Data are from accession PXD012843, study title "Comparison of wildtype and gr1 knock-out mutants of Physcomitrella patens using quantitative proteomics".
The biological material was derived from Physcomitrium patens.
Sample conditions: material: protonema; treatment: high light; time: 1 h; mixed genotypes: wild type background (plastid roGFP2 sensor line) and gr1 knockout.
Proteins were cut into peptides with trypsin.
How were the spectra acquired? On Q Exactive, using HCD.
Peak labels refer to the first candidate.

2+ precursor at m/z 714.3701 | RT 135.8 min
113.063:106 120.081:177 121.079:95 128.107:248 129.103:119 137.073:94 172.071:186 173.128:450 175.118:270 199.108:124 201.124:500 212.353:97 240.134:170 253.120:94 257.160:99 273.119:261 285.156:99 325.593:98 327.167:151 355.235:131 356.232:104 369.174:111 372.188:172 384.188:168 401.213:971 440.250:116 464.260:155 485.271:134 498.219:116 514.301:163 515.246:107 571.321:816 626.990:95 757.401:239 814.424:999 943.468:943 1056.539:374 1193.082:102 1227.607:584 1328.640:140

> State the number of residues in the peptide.
13 residues in total.

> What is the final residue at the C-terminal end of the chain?
Arginine, i.e. R.

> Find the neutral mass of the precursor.
1426.726 Da, i.e. (m/z − 1.00728) × 2.

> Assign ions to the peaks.
172.071 [internal GN], 173.128 [a2], 175.118 [y1], 201.124 [b2], 240.134 [b3-H2O], 273.119 [internal TGN], 285.156 [internal GNL], 372.188 [b4], 384.188 [y3-NH3], 401.213 [y3], 485.271 [b5], 514.301 [y4], 571.321 [y5], 757.401 [y6], 814.424 [y7], 943.468 [y8], 1056.539 [y9], 1227.607 [y11], 1328.640 [y12]

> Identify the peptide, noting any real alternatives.
VTGNLEGWGLPER
Assignment confidence: 0.99

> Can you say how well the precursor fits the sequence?
Expected m/z 714.3675; deviation +3.6 ppm.

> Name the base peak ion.
The identity of the m/z 814.424 peak is y7: the last 7 residues (GWGLPER), charge 1+.

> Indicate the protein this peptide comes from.
Cysteine synthase 1 (LOC112292369, A9TXJ4), residues 298 to 310.